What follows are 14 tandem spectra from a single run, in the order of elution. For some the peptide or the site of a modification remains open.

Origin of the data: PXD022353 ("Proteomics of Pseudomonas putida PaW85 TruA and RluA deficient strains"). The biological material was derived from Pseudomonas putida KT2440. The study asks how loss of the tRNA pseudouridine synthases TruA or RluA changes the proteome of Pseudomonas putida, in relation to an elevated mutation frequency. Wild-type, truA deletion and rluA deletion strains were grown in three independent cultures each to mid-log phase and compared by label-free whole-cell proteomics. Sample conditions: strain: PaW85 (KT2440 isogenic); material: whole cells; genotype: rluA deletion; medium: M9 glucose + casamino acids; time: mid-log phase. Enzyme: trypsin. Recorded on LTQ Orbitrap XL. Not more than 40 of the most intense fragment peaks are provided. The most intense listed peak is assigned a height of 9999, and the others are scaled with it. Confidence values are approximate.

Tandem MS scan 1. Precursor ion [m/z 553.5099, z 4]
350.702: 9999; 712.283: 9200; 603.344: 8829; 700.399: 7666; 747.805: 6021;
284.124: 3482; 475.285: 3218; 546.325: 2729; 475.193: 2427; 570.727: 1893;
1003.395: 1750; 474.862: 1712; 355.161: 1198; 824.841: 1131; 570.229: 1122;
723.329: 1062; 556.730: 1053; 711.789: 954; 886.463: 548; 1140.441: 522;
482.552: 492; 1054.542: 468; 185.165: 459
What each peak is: y5 (475.285), y6 +A (546.325), y7 +G (603.344), y8 +P (700.399), y8(2+) (350.702), y10 +DA (886.463), y12 +PA (1054.542), b9-NH3 (1003.395), b10-NH3 (1140.441), b10-H2O(2+) (570.229), b10-NH3(2+) (570.727), b13-H2O(2+) (711.789), b13-NH3(2+) (712.283), b14-NH3(2+) (747.805), b16-NH3(2+) (824.841), int PAD (284.124), int PADA (355.161)
Leading candidate: QNTDEHSAHHPADAPGAGATVK
Estimated confidence: 90%
Lower-ranked matches: none close
Cleavages seen: 6 of 21 | Species: Pseudomonas putida | Peptide ends: one end was not made by the enzyme

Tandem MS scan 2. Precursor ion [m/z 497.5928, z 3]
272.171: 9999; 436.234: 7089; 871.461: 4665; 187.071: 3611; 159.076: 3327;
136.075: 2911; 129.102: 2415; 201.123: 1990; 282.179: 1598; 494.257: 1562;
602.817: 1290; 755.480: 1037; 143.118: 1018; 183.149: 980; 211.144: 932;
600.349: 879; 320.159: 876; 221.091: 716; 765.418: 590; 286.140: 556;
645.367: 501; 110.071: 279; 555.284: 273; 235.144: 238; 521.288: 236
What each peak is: y5 (645.367), y7 +PE (871.461), y7(2+) (436.234), y9(2+) +GL (521.288), y10(2+) +Y (602.817), b2 +DA (187.071), b3 +V (286.140), y1-H2O (129.102), a2 (159.076), int LP-CO (183.149), int LP (211.144), int YG (221.091), int VYG (320.159), Imm-Y (136.075)
Leading candidate: DAVYGLPEVNREK at M+1
Estimated confidence: 90%
Lower-ranked matches: none close
Cleavages seen: 5 of 12 | Species: Pseudomonas putida

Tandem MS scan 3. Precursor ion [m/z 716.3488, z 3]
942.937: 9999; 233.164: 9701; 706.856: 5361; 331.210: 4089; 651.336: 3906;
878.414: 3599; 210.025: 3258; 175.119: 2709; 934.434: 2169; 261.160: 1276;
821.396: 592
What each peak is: y1 +R (175.119), y3 +GV (331.210), y14(2+) (821.396), y15(2+) +N (878.414), y16(2+) +E (942.937), b2 +FI (261.160), y16-NH3(2+) (934.434), a2 (233.164)
Leading candidate: FIENGEHFRVEGFHDGVR at M+2
Estimated confidence: 90%
Lower-ranked matches: none close
Cleavages seen: 5 of 17 | Species: Pseudomonas putida

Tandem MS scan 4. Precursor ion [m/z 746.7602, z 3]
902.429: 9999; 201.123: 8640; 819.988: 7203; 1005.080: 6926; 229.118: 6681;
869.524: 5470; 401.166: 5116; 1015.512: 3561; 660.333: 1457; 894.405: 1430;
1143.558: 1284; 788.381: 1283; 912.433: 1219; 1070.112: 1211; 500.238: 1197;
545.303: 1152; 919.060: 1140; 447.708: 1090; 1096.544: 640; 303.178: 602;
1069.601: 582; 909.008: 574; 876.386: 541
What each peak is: y16(2+) (819.988), y17(2+) +V (869.524), y18(2+) +V (919.060), y20(2+) +GD (1005.080), y21(2+) +E (1069.601), b2 +VE (229.118), b4 +GD (401.166), b5 +V (500.238), a2 (201.123)
Leading candidate: VEGDVVGAYLHGNKIGAVVVLK at M+1
Estimated confidence: 30%
Lower-ranked matches: VEGDVVGAYLHGNKIGVAVVLK at M+1 (30%)
The fragments do not clearly separate these candidates.

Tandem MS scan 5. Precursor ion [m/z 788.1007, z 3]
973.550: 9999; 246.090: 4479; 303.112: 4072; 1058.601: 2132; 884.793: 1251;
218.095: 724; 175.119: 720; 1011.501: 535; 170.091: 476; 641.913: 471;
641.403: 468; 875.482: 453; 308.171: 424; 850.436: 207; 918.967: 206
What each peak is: y1 +R (175.119), y15(2+) (875.482), y17(2+) +PV (973.550), y19(2+) +GL (1058.601), b2 +NM (246.090), b3 +G (303.112), a2 (218.095)
Leading candidate: NMGLPVSQLIVATNRNDILHR at M+1
Estimated confidence: 70%
Lower-ranked matches: NMGLPISQLVVATNRNDILHR at M+1 (15%)
The fragments do not clearly separate these candidates.

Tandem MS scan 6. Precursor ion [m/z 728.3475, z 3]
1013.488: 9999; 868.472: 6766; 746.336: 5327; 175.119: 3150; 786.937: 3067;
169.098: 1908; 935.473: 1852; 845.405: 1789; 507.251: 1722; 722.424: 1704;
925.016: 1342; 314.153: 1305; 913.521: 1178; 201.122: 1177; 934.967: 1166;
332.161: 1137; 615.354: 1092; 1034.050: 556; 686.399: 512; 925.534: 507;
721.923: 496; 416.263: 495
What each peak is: y1 +R (175.119), y7 (746.336), y8 +V (845.405), y10 +PA (1013.488), y10(2+) (507.251), int PA (169.098)
Leading candidate: AMEADLFNLYPAVGEVNGDR at M+2
Estimated confidence: 55%
Lower-ranked matches: none close

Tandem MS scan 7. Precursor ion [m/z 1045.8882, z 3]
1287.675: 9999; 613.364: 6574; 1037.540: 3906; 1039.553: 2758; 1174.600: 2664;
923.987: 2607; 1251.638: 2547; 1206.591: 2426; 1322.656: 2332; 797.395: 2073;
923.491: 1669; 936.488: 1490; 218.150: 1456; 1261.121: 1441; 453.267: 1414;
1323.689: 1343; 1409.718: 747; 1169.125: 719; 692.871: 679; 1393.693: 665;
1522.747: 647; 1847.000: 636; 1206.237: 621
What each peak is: y2 +AK (218.150), y6 (613.364), y9 +GHE (936.488), y10 +T (1037.540), y12 +DV (1251.638), y13 +A (1322.656), y14 +A (1393.693), y15 +E (1522.747), y18(2+) +PII (923.491), b8 (797.395), b11 +YTL (1174.600), b12 +L (1287.675), b13(2+) +P (692.871), b20-H2O(2+) (1039.553), int PIIE (453.267), y18(2+)+i (923.987)
Leading candidate: MVAGTSHLYTLLPIIEAADVTGHEPAQVAK at M+3
Estimated confidence: 90%
Lower-ranked matches: none close
Cleavages seen: 12 of 29 | Species: Pseudomonas putida

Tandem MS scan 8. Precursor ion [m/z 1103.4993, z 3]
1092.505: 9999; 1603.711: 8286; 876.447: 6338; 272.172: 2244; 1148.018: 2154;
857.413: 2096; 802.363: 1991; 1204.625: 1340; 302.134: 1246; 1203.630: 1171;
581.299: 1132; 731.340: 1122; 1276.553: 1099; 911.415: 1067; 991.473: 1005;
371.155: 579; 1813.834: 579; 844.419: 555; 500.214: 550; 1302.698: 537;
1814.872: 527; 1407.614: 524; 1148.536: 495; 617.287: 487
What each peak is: y2 +PR (272.172), y8 (911.415), y11 +SFM (1276.553), y14 +PVM (1603.711), y14(2+) (802.363), y16 +PI (1813.834), y20(2+) (1092.505), b3 +SVD (302.134), y21-NH3(2+) (1148.018), b6-H2O (617.287), int PGDT (371.155)
Leading candidate: SVDFSVMTEQPGDTPIPVMSFMGNAEMHPR at M+1
Estimated confidence: 85%
Lower-ranked matches: none close
Cleavages seen: 7 of 29 | Species: Pseudomonas putida

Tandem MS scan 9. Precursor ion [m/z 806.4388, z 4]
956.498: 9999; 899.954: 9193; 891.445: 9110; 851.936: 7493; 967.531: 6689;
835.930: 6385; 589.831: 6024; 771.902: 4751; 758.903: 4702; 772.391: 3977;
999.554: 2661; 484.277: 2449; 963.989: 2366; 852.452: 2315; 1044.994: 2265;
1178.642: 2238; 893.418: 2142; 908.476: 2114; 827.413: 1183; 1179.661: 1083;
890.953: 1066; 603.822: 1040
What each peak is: y13(2+) (771.902), y14(2+) +Q (835.930), y15(2+) +Q (899.954), y16(2+) +L (956.498), b8(2+) (484.277), y14-NH3(2+) (827.413), y15-H2O(2+) (890.953), y15-NH3(2+) (891.445), b11-H2O (1178.642), b11-H2O(2+) (589.831)
Leading candidate: LQRVEILDAASLLQQADQQLQEKEGQLR at M+2
Estimated confidence: 60%
Lower-ranked matches: none close

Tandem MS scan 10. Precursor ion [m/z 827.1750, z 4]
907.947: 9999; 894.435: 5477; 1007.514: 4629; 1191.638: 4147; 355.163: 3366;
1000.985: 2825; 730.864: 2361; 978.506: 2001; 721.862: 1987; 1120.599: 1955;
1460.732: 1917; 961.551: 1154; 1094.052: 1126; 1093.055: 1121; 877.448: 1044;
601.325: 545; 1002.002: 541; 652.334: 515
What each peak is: y6 (652.334), y8 +NQ (894.435), y9 +I (1007.514), y10 +I (1120.599), y11 +A (1191.638), b14 (1460.732), b14(2+) (730.864), b17(2+) +PQE (907.947), b18(2+) +W (1000.985), b20(2+) +LA (1093.055), y20-H2O(2+) (1094.052), b14-H2O(2+) (721.862), int PQE (355.163)
Leading candidate: IPNTHLVMHGSSSVPQEWLAIINQYGGDIK at M+1
Estimated confidence: 90%
Lower-ranked matches: none close
Cleavages seen: 8 of 29 | Species: Pseudomonas putida

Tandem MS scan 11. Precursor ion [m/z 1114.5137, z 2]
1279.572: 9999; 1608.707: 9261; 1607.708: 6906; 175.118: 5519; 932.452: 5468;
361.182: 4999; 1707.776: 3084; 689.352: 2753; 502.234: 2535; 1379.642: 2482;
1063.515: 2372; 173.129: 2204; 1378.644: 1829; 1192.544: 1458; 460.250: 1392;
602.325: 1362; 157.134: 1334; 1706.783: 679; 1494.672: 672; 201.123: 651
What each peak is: y1 +R (175.118), y3 +AD (361.182), y4 +V (460.250), y6 +AA (602.325), y7 +S (689.352), y9 +GW (932.452), y11 +EM (1192.544), y12 +S (1279.572), y13 +V (1378.644), y15 +ND (1607.708), y16 +V (1706.783), b2 +TV (201.123), a2 (173.129), y13+i (1379.642), y15+i (1608.707), y16+i (1707.776)
Leading candidate: TVGDFVNDVSEMGWSAAVADR at M+2
Estimated confidence: 99%
Lower-ranked matches: none close
Cleavages seen: 12 of 20 | Species: Pseudomonas putida

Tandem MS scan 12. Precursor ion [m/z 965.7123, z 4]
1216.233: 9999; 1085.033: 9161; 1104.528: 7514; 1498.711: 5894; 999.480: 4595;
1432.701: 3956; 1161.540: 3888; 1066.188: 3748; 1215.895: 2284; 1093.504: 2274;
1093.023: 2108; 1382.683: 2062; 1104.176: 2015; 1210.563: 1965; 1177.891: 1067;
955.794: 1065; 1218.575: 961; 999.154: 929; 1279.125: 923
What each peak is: y18(2+) (1093.023), y19(2+) +H (1161.540), y24(2+) (1432.701), y25(3+) +M (999.154), y28(3+) +DSL (1104.176), y31(3+) +DGY (1215.895), y25(3+)+i (999.480), y31(3+)+i (1216.233)
Leading candidate: VLDGYDSLMTTNLLHGFLWQNGEAMNYDRNLEK at M+2
Estimated confidence: 45%
Lower-ranked matches: VLDGYDSLMTTNLLHGFLWQN(deam)GEAMNYDRNLEK at M+1 (5%)
A deamidated peptide is hard to tell from a heavier isotope of the unmodified one.

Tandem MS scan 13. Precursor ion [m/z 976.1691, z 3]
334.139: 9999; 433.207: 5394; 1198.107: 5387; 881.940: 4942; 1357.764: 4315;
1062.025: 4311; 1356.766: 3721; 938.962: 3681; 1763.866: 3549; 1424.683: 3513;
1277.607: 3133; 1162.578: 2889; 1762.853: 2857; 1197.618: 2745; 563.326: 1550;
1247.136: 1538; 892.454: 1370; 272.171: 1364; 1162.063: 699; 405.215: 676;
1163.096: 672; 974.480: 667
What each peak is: y2 +PR (272.171), y4 +KY (563.326), y11 (1277.607), y12 +F (1424.683), y15 +PLQ (1762.853), y15(2+) (881.940), y16(2+) +N (938.962), y18(2+) +FV (1062.025), y21(2+) +ASI (1197.618), y22(2+) +V (1247.136), b3 +ADF (334.139), b4 +V (433.207), a4 (405.215), y15+i (1763.866)
Leading candidate: ADFVVASIFVNPLQFGANEDLDKYPR at M+1
Estimated confidence: 90%
Lower-ranked matches: none close
Cleavages seen: 10 of 25 | Species: Pseudomonas putida

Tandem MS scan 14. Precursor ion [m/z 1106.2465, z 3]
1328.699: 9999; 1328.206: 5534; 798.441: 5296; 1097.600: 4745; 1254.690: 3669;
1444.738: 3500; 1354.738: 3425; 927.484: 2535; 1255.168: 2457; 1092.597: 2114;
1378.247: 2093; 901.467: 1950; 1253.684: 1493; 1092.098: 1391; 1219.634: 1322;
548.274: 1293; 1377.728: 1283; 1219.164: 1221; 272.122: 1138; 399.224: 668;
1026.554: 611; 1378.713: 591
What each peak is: y7 (798.441), y8 +E (927.484), y9 +V (1026.554), y10 +A (1097.600), y12 +GV (1253.684), y13 +T (1354.738), y23(2+) (1219.634), y24(2+) +A (1255.168), y25(2+) +F (1328.699), y26(2+) +V (1378.247), b4 (399.224), int VDG (272.122)
Leading candidate: LGIDYVFAN(deam)ELEVVDGKVTGVAVEPIVDAQR
Estimated confidence: 90%
Lower-ranked matches: none close
Cleavages seen: 11 of 30 | Species: Pseudomonas putida